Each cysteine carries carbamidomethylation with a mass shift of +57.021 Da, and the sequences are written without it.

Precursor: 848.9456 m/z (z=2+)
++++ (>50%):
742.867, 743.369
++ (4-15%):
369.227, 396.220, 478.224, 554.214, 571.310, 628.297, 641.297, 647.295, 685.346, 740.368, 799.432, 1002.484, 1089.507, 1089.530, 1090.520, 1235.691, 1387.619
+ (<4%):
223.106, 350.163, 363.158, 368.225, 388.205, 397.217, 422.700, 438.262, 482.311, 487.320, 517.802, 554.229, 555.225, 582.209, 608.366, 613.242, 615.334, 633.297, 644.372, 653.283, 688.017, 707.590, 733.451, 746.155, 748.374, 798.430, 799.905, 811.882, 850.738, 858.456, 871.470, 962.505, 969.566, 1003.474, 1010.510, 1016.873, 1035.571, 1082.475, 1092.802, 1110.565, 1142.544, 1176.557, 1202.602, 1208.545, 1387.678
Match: VLPAGGISYVVYEAMK
Posterior probability: 99%
Mass error: -8.2 ppm | Share of listed intensity explained: 58% | Bond coverage: 11 of 15 | Measured neutral mass: 1695.877 Da
Annotation:
396.22: int PAGGI
438.26: b5+
478.22: y4+
608.37: b7+
641.30: y5+
685.35: y13-H2O++
740.37: y6+
742.87: y14++
743.37: y14++ isotope
799.43: y15++
858.46: b9+
1002.48: y8+
1089.53: y9+
1202.60: y10+
1387.68: y13+

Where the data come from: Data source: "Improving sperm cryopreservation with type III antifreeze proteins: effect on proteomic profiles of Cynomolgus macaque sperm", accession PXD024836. Conditions of this sample: organism: Macaca fascicularis; material: sperm. Protein digestion was performed with trypsin. Run on timsTOF Pro.